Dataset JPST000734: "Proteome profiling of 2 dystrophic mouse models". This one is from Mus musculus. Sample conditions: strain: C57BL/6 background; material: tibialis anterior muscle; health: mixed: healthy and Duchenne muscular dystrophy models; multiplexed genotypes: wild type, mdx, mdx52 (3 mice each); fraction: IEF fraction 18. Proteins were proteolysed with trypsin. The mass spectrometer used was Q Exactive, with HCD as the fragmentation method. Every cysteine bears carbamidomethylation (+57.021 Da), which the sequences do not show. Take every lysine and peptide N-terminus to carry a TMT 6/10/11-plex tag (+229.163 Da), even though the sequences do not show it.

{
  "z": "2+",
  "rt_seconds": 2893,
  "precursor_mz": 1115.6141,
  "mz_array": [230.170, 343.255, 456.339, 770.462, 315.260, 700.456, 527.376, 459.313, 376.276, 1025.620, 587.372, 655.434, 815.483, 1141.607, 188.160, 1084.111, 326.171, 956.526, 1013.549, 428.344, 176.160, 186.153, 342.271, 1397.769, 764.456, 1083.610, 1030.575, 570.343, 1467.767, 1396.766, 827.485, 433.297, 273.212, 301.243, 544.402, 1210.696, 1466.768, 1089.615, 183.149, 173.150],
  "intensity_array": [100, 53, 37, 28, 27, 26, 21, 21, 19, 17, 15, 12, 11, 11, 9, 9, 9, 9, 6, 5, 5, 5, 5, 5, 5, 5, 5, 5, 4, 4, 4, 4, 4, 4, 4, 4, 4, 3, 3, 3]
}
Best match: ILAQDGEGQPIDIQM(+15.99)K (confidence 99%)
Modified residues: oxidation on M15
Formula: C91[13C]8H166N22[15N]2O31S
Calculated monoisotopic mass: 2229.2081 Da
Precursor mass error: +2.5 ppm
Intensity explained: 89%
Protein: Filamin-B (Flnb, Q80X90)
Protein positions: 682-697
Taxon: Mus musculus
Observed mass: 2229.214 Da
Residues whose order the peaks leave open: P10-D12, I13-M15
Labelled peaks: 230.170 tag ion, 343.255 b1, 456.339 b2, 770.462 b5, 315.260 a1, 700.456 y4-CH4SO, 527.376 b3, 459.313 y2-CH4SO, 376.276 y1, 1025.620 y7-CH4SO, 587.372 y3-CH4SO, 655.434 b4, 815.483 y5-CH4SO, 1141.607 b9, 1084.111 prec-CH4SO++ iso1, 326.171 internal PID, 956.526 b7, 1013.549 b8, 428.344 a2, 1397.769 y11-CH4SO iso1, 764.456 y4, 1083.610 prec-CH4SO++, 1467.767 b12 iso1, 1396.766 y11-CH4SO, 827.485 b6, 1210.696 y9-CH4SO, 1466.768 b12, 1089.615 y7